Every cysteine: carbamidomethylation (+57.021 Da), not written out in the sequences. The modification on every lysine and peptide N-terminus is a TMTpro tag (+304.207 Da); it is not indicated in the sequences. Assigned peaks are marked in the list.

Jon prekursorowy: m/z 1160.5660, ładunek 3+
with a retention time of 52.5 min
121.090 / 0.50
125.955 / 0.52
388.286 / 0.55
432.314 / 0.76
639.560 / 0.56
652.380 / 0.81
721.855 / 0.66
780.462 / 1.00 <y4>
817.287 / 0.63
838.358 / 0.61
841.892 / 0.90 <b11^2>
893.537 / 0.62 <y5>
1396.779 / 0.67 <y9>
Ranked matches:
- TYHFQAEDEQECQIWMSVLQNSK 0.60

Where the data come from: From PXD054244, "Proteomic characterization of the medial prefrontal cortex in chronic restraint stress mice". The sample is from Mus musculus. Conditions of this sample: material: medial prefrontal cortex. Digestion of the proteins employed trypsin. The mass spectrometer used for acquisition was Orbitrap Fusion Lumos.